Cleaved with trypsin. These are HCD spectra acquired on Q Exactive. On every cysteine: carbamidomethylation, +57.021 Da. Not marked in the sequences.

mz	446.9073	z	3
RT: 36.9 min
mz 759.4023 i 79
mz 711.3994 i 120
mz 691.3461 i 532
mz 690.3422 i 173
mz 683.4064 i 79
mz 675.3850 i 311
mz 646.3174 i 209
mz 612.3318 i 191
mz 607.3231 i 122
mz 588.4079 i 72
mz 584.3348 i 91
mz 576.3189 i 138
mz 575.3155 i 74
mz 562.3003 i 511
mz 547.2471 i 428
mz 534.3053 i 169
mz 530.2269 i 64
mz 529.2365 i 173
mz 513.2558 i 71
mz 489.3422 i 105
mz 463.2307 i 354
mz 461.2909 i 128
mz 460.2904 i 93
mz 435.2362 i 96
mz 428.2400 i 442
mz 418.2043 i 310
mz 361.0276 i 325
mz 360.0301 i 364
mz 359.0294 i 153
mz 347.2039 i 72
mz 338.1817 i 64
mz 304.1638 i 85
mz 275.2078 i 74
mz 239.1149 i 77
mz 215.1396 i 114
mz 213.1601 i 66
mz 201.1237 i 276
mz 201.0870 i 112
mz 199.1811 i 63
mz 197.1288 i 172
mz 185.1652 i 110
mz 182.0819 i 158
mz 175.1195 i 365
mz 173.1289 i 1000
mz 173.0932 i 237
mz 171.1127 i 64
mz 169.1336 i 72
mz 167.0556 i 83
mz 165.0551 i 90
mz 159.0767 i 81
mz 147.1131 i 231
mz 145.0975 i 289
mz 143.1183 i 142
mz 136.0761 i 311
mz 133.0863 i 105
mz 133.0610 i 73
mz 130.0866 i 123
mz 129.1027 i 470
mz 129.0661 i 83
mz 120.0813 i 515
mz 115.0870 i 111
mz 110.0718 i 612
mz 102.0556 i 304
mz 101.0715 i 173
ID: ELTHVLVENER, probability 99%
Modified residues: none
Theoretical neutral mass: 1337.6939 Da
Cleavages seen: 6 of 10
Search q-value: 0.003
Peptide ends: one end was not made by the enzyme
Residues whose order the peaks leave open: E1-V5
Fragment ions:
* 102.0556 = a1
* 110.0718 = immonium H
* 175.1195 = y1
* 215.1396 = a2
* 304.1638 = y2
* 338.1817 = internal THV
* 347.2039 = b6++
* 418.2043 = y3
* 463.2307 = b4-H2O
* 529.2365 = y4-H2O
* 530.2269 = y4-NH3
* 547.2471 = y4
* 562.3003 = b5-H2O
* 646.3174 = y5
* 675.3850 = b6-H2O
* 759.4023 = y6